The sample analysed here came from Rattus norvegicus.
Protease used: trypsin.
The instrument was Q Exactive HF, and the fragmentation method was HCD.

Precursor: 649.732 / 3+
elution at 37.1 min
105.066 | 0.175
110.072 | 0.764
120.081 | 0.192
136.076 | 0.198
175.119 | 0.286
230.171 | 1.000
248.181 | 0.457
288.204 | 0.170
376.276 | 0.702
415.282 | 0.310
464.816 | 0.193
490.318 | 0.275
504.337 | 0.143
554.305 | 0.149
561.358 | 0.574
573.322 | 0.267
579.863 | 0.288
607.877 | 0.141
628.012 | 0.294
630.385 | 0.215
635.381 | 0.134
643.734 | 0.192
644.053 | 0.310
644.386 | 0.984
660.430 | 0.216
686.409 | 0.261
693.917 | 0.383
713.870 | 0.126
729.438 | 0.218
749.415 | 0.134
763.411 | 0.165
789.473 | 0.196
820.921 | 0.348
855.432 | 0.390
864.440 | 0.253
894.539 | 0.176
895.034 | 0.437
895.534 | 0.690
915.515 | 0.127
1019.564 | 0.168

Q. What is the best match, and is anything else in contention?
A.
  (+229.16)-IK(+229.16)EVTEEVANK(+229.16), 0.99

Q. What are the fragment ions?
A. {"376.276": "y1 +K(+229.16)", "490.318": "y2 +N", "561.358": "y3 +A", "660.430": "y4 +V", "789.473": "y5 +E", "1019.564": "y7 +TE", "415.282": "b3^2 +(+229.16)-IK(+229.16)E", "464.816": "b4^2 +V", "579.863": "b6^2 +TE", "644.386": "b7^2 +E", "693.917": "b8^2 +V", "729.438": "b9^2 +A", "635.381": "b7-H2O^2", "643.734": "p-H2O^3", "644.053": "p-NH3^3", "230.171": "intact tag"}

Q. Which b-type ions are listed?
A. b3, b4, b6, b7, b8 and b9.

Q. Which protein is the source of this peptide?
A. Mitofusin-1 (Mfn1, Q8R4Z9), residues 398 to 408.

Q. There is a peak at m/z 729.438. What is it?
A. At m/z 729.438: b9^2, corresponding to the first 9 residues (IKEVTEEVA), charge 2+.